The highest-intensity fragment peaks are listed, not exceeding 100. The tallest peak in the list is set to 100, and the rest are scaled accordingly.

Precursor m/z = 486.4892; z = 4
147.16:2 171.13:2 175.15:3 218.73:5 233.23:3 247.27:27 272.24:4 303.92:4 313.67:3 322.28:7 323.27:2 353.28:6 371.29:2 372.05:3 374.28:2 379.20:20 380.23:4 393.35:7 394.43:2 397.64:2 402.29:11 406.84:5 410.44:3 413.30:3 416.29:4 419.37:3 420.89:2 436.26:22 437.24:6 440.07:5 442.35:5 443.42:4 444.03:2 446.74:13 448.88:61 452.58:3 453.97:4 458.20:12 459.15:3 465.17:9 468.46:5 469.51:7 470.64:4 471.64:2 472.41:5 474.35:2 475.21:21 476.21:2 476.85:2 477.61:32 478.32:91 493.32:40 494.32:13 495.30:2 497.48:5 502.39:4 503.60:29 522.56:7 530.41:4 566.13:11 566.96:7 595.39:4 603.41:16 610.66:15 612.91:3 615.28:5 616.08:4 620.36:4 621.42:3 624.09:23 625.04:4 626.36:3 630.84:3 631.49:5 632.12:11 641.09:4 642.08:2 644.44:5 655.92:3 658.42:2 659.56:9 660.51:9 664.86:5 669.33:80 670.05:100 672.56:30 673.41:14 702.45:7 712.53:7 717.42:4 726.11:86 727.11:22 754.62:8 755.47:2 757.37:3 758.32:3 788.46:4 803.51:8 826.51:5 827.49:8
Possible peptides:
- GGPREEGEGRPTGGLGGGFR, probability 0.99
PTMs: none
Molecular formula: C80H127N29O28
Bonds covered: 9 of 19
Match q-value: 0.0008
Species: Chlamydomonas reinhardtii
Neutral mass: 1941.928 Da
Order not fixed by the main ion series: P3-E6, G7-E8, G9-G14
Fragment ions: 726.11 is b15²⁺; 669.33 is b14²⁺; 493.32 is y5; 503.60 is b16³⁺; 247.27 is y5²⁺; 436.26 is y4; 475.21 is y5-H2O; 379.20 is y3; 603.41 is b12-H2O²⁺; 610.66 is y18³⁺; 446.74 is b14³⁺; 494.32 is y5 isotope; 566.13 is y12²⁺; 660.51 is b14-H2O²⁺; 659.56 is y14²⁺; 754.62 is b16²⁺; 322.28 is y2; 437.24 is y4 isotope; 380.23 is y3 isotope; 175.15 is y1; 626.36 is b6

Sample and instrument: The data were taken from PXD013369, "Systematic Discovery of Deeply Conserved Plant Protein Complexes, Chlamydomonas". organism=Chlamydomonas reinhardtii. Cleavage enzyme: trypsin. Fragment m/z values are accurate only to about 0.5.